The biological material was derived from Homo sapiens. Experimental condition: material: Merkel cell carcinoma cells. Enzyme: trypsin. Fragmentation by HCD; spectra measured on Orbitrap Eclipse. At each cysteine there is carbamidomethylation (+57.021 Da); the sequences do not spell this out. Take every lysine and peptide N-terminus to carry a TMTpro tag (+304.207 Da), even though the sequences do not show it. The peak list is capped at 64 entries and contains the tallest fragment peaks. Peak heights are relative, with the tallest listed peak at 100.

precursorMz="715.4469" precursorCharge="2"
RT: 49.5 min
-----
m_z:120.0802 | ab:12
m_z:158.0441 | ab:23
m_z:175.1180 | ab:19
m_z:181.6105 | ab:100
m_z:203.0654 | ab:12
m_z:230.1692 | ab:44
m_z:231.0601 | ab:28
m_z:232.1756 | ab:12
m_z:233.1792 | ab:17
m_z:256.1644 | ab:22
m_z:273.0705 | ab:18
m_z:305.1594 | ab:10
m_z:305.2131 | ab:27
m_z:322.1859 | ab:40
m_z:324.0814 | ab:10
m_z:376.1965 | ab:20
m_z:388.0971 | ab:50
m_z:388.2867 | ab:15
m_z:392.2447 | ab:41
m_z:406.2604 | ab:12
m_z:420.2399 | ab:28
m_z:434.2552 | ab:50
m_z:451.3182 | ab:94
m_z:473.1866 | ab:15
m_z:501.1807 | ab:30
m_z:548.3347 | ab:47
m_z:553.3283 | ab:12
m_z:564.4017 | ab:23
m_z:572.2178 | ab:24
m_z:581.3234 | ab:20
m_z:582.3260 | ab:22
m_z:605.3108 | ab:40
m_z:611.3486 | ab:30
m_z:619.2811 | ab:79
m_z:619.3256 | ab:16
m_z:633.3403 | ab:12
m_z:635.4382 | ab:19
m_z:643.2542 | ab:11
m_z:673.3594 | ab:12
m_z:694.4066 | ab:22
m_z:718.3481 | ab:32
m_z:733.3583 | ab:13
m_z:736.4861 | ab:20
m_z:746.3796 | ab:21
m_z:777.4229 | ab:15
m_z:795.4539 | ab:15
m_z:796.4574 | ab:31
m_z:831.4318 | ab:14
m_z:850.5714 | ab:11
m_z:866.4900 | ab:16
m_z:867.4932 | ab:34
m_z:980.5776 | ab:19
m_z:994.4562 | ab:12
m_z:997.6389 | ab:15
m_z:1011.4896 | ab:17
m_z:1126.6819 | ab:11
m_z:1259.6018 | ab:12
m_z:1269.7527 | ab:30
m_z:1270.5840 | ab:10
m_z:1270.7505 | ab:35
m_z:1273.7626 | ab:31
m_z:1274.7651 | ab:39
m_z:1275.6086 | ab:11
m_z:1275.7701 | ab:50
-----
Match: EFLTALK - firm, 99%
Modifications: only the fixed ones
Elemental formula: C55[13C]14H114N10[15N]4O17
Calculated monoisotopic mass: 1428.8837 Da
Matched intensity: 21%
Cleavages seen: 6 of 6
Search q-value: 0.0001
From protein: DNA-directed RNA polymerase III subunit RPC9 (CRCP, O75575)
Location: 68-74
Precursor neutral mass: 1428.879 Da
Residues the ladder does not order: none
What each peak is:
120.0802 → F immonium
305.2131 → cleaved tag
406.2604 → a1
434.2552 → b1
451.3182 → y1
553.3283 → a2
564.4017 → y2
581.3234 → b2
635.4382 → y3
694.4066 → b3
736.4861 → y4
795.4539 → b4
866.4900 → b5